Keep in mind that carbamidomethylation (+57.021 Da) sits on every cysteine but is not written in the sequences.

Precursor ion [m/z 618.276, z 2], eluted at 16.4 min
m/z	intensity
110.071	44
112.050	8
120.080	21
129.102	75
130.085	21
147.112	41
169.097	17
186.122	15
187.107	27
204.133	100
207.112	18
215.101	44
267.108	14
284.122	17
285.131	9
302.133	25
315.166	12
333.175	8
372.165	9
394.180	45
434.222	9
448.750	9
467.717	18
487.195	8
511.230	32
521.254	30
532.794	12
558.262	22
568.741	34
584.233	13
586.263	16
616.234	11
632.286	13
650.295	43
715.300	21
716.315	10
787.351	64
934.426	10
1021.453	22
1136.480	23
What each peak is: y1 +K at 147.11; y2 +G at 204.13; y3 +E at 333.18; y4 +T at 434.22; y5 +S at 521.25; y6 +E at 650.30; y7 +H at 787.35; y7²⁺ at 394.18; y8 +F at 934.43; y8²⁺ at 467.72; y9 +S at 1021.45; y9²⁺ at 511.23; y10 +D at 1136.48; y10²⁺ at 568.74; b2 +VD at 215.10; b3 +S at 302.13; b5 +FH at 586.26; b6 +E at 715.30; y1-H2O at 129.10; y1-NH3 at 130.09; y2-H2O at 186.12; y3-H2O at 315.17; y6-H2O at 632.29; b3-H2O at 284.12; a2 at 187.11; a5 at 558.26; int. HE at 267.11; int. FH at 285.13; int. SFH at 372.17; imm(H) at 110.07; imm(F) at 120.08
Best match: VDSFHESTEGK 99%
Calculated mass: 1234.5466 Da | Share of listed intensity explained: 89% | Cleavages seen: 10 of 10 | Source protein: U4/U6 small nuclear ribonucleoprotein Prp31 (PRPF31, Q8WWY3) | Residues: 305-315 | Organism: Homo sapiens | Stretches of unproven order: none

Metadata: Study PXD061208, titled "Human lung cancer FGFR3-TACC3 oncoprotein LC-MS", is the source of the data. Material from Homo sapiens was analysed. Experimental condition: strain: A549; material: cell lysate immunoprecipitate; genotype: FGFR3 overexpression; extract: anti-FLAG immunoprecipitation. Cleaved with trypsin. Fragmentation by HCD; spectra measured on Orbitrap Exploris 480.